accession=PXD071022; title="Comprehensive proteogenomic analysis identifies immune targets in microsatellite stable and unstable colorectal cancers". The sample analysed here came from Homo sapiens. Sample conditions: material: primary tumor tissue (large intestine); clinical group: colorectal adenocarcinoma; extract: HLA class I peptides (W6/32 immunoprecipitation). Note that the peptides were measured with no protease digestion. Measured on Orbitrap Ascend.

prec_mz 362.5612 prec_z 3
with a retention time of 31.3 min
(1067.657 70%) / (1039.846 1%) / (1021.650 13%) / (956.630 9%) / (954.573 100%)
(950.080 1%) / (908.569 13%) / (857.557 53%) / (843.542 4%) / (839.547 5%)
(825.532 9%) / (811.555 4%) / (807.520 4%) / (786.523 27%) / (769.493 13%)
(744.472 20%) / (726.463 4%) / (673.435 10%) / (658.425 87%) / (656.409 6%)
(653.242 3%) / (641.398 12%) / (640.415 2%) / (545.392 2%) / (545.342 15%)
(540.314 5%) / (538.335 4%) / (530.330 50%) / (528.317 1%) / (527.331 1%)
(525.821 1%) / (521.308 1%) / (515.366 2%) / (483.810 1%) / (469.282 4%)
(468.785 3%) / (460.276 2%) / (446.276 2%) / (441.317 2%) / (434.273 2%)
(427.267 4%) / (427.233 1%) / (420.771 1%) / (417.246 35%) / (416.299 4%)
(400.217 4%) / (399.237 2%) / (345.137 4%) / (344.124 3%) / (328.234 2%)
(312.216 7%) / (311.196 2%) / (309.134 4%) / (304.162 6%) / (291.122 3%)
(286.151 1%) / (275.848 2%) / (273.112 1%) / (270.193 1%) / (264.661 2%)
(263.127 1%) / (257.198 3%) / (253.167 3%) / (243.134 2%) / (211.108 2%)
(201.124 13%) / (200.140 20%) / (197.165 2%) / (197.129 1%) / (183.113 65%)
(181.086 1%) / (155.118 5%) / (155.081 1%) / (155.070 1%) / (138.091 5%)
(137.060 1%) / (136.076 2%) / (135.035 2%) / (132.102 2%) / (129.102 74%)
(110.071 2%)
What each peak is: 132.102 = y1 | 417.246 = y3 | 530.330 = y4 | 658.425 = y5 | 786.523 = y6 | 857.557 = y7 | 956.630 = y8 | 825.532 = b7 | 954.573 = b8 | 243.134 = y2-H2O | 399.237 = y3-H2O | 400.217 = y3-NH3 | 640.415 = y5-H2O | 641.398 = y5-NH3 | 769.493 = y6-NH3 | 839.547 = y7-H2O | 420.771 = y7-NH3²⁺ | 211.108 = b2-H2O | 538.335 = b5-H2O | 807.520 = b7-H2O | 468.785 = b8-H2O²⁺ | 469.282 = b8-NH3²⁺ | 201.124 = a2 | 200.140 = internal AK | 257.198 = internal KK | 270.193 = internal IR | 286.151 = internal RE | 328.234 = internal AKK | 441.317 = internal AKKI | 527.331 = internal KIRE
Best match: EVAKKIREL
Probability: 99%
PTMs: none
Monoisotopic mass: 1084.6604 Da
Organism: Homo sapiens
Neutral mass: 1084.662 Da
Order taken from the database: none